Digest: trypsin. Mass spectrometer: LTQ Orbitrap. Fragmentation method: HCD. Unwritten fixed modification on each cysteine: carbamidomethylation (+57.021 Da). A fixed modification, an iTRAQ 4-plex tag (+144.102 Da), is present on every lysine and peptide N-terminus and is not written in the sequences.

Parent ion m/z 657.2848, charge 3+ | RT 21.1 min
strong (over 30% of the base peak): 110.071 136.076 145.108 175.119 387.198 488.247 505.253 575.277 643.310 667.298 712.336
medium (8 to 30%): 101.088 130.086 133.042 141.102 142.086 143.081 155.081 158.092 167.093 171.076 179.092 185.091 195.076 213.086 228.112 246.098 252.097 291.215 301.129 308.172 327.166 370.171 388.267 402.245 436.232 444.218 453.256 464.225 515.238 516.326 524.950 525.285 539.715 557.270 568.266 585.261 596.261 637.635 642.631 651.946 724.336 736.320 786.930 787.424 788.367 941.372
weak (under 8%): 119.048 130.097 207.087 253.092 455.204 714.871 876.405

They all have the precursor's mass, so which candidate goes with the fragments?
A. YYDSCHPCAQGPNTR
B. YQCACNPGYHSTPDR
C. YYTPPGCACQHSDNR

Option: B; peptide: YQCACNPGYHSTPDR.

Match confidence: 0.99
Matched peaks:
  110.07 imm H
  133.04 imm C(cam)
  136.08 imm Y
  145.11 whole tag
  155.08 int. PG
  158.09 y1-NH3
  175.12 y1
  185.09 int. PD-CO
  213.09 int. PD
  301.13 int. YH
  308.17 b1
  370.17 y3-NH3
  387.20 y3
  436.23 b2
  455.20 int. PGYH
  488.25 y4
  515.24 y9^2
  557.27 y5-H2O
  568.27 a3
  575.28 y5
  596.26 b3
  667.30 b4
  712.34 y6
  941.37 b6